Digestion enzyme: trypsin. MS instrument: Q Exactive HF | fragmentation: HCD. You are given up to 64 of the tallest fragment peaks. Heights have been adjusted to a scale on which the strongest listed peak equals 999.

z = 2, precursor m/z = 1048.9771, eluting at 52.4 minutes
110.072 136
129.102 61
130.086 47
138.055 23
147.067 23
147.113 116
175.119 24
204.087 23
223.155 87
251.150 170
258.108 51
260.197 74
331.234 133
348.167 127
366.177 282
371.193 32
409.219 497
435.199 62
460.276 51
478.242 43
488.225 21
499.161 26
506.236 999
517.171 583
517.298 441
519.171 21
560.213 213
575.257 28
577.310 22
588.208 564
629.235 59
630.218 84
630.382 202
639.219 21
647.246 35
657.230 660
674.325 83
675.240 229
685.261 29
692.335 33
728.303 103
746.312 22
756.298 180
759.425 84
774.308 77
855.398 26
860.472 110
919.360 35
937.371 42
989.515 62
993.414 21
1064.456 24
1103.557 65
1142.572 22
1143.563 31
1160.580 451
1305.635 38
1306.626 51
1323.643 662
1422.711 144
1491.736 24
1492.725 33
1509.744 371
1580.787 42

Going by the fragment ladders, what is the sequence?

From precursor m/z 1048.9771 and charge 2+, the neutral mass comes to 2095.940 Da.

y series, reading in from the C-terminus, initial value water plus a proton (19.018):
y1 147.113: +128.095 = K
y2 260.197: +113.084 = L/I
y3 331.234: +71.037 = A
y4 460.276: +129.042 = E
y5 517.298: +57.022 = G
y6 630.382: +113.084 = L/I
y7 759.425: +129.043 = E
y8 860.472: +101.047 = T
y9 989.515: +129.043 = E
y10 1103.557: +114.042 = N
y11 1160.580: +57.023 = G
y12 1323.643: +163.063 = Y
y13 1422.711: +99.068 = V
y14 1509.744: +87.033 = S
y15 1580.787: +71.043 = A
From the end of the y ladder to the whole peptide (MH+): 516.16 = unidentified residues

Reading the b ions from the N-terminus, with a proton (1.007) as the start:
b2 251.150: +250.143 = a gap, perhaps H + L/I
b3 366.177: +115.027 = D
b4 517.171: +150.994 = C(+47.98)
b5 588.208: +71.037 = A
b6 675.240: +87.032 = S
b7 774.308: +99.068 = V
b8 937.371: +163.063 = Y

These steps get as far as <gap 250.143>DC[+47.9847]ASVYGNETELGEALK, leaving the gaps open. L = Leu or Ile.

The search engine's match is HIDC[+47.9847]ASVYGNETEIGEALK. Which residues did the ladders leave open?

HI weighs 250.143, for the gap of 250.143.
The whole peptide comes to 2095.937 Da, against 2095.940 measured.

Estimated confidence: high, 90%
Peak identities:
y12: 1323.64
b6-H2O: 657.23
b4: 517.17
b5: 588.21
y11: 1160.58
y5: 517.30
y14: 1509.74
b3: 366.18
b6: 675.24
a5: 560.21
y6: 630.38
b7-H2O: 756.30
b2: 251.15
y13: 1422.71
immonium H: 110.07
y3: 331.23
b3-H2O: 348.17
y1: 147.11
y8: 860.47
a2: 223.16
y7: 759.43
b7: 774.31
y2: 260.20
y10: 1103.56
y9: 989.52
y1-H2O: 129.10
internal GEA: 258.11
y4: 460.28
y12-NH3: 1306.63
y1-NH3: 130.09
b8: 937.37
y15: 1580.79
y12-H2O: 1305.64
a6: 647.25
b8-H2O: 919.36
y14-NH3: 1492.73
internal IGEA: 371.19
y11-NH3: 1143.56
b4-H2O: 499.16
y14-H2O: 1491.74
a7: 746.31
y11-H2O: 1142.57